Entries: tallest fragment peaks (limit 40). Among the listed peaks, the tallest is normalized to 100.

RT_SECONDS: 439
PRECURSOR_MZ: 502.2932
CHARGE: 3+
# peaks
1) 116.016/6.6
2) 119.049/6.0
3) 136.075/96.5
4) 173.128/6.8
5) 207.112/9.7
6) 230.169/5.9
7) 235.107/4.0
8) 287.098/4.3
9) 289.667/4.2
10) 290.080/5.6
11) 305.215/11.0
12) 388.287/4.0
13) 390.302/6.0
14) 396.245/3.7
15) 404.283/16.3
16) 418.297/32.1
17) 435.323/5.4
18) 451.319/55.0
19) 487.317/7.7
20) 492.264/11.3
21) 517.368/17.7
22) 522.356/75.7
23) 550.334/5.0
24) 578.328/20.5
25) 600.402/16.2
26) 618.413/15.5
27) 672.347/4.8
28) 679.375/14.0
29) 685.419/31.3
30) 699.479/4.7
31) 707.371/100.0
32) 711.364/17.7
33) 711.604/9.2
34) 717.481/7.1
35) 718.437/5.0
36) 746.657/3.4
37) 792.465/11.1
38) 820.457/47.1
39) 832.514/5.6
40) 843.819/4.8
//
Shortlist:
1) [TMTpro]-LC[Carbamidomethyl]ELYAK[TMTpro] (prob. 75%)
2) [TMTpro]-IC[Carbamidomethyl]ELYAK[TMTpro] (prob. 25%)
The I/L forms fit the peaks equally well.
Neutral mass: 1503.858 Da
Peaks accounted for for the first candidate: 136.075: imm Y; 207.112: int. YA-28; 235.107: int. YA; 290.080: int. C[Carbamidomethyl]E; 305.215: tag ion; 390.302: a1; 418.297: b1; 451.319: y1; 522.356: y2; 550.334: a2; 578.328: b2; 679.375: a3; 685.419: y3; 707.371: b3; 792.465: a4; 820.457: b4

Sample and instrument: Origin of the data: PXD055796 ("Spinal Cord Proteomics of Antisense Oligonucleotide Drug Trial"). The origin of the sample is Homo sapiens. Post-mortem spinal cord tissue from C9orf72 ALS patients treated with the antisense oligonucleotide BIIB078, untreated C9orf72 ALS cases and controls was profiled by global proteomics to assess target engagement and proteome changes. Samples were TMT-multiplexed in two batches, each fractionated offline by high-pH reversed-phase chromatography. The sample: run type: fraction series; material: spinal cord tissue; extract: high-pH reversed-phase peptide fraction; fraction: 06. Digestion enzyme: trypsin. Setup: Orbitrap Astral, HCD.